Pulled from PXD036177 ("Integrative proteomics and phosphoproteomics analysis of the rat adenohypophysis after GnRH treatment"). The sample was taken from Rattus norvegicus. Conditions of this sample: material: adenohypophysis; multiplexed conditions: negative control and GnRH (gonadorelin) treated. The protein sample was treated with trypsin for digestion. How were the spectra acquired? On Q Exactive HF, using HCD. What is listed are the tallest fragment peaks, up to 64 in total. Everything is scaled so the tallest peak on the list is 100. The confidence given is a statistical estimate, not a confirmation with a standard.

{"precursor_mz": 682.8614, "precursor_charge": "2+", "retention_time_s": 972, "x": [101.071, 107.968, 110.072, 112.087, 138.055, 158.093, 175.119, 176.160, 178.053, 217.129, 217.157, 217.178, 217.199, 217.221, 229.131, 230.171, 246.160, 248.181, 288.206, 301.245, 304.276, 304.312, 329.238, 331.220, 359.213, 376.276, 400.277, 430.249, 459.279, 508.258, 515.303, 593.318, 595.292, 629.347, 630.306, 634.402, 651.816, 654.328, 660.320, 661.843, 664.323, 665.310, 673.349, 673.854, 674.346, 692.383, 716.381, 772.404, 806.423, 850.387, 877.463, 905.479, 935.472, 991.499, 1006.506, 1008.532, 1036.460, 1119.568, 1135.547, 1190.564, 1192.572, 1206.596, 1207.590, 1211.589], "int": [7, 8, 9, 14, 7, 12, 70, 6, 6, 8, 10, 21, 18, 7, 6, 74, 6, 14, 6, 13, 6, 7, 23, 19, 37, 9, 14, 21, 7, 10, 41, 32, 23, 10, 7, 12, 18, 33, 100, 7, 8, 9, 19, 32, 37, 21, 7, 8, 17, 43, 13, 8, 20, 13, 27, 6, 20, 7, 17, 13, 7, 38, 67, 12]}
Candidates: {"(tmt)-EAYVNANQAR": "near certain"}
PTMs: a TMT 6/10/11-plex tag on the N-terminus
Elemental formula: C55[13C]4H94N17[15N]O19
Calculated mass: 1363.7047 Da
Error: +2.6 ppm
Intensity explained: 42%
Cleavages seen: 9 of 9
Source protein: Mini-chromosome maintenance complex-binding protein (Mcmbp, B1H268)
Location: 143-152
Peak assignments: y1+ 175.119, y2+ 246.160, y6+ 673.349, y7+ 772.404, y8+ 935.472, y9+ 1006.506, b1+ 359.213, b2+ 430.249, b3+ 593.318, b4+ 692.383, b5+ 806.423, b6+ 877.463, b7+ 991.499, b8+ 1119.568, y1-NH3+ 158.093, y2-NH3+ 229.131, a1+ 331.220, precursor-H2O++ 673.854, precursor-NH3++ 674.346, immonium Q 101.071, immonium R-NH3 112.087, intact tag 230.171